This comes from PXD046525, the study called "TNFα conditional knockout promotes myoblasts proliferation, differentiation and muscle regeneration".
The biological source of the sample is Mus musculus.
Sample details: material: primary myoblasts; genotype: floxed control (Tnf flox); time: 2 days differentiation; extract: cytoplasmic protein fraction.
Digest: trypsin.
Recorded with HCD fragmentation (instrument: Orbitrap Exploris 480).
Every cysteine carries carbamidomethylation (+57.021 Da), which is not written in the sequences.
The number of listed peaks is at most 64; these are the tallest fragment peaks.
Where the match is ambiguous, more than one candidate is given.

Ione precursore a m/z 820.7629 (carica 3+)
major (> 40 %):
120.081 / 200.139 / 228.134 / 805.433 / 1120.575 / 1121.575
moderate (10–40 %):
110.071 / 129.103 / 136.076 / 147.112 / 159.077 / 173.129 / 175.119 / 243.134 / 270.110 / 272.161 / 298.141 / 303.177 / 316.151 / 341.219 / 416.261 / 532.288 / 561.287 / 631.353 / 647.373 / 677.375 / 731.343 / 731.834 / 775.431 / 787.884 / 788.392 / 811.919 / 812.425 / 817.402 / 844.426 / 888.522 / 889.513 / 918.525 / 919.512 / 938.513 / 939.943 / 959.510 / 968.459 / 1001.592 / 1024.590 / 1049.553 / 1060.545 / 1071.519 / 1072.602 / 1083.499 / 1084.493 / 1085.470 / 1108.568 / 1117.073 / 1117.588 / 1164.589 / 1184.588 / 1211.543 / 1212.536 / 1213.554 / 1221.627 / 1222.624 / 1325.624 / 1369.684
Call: NLILKPGGSLDGMDMLQNFLQR
Assignment confidence: confident, 99%
Alternatives: none
Modified residues: none
Monoisotopic mass: 2459.2665 Da
Error: +0.2 ppm
Cleavages seen: 11 of 21
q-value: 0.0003
From protein: Neurolysin, mitochondrial (Nln, Q91YP2)
Residues: 667-688
Organism: Mus musculus
Observed mass: 2459.267 Da
Order taken from the database: N1-L2, L4-K5, P6-M13, N18-F19
Interpreted peaks: {"120.08": "imm(F)", "175.12": "y1", "200.14": "a2", "228.13": "b2", "298.14": "internal SLD-H2O", "303.18": "y2", "316.15": "internal SLD", "341.22": "b3", "416.26": "y3", "677.38": "y5", "805.43": "y6", "918.53": "y7", "939.94": "y17^2", "1049.55": "y8", "1060.55": "y19^2", "1108.57": "y20-NH3^2", "1117.07": "y20^2", "1164.59": "y9"}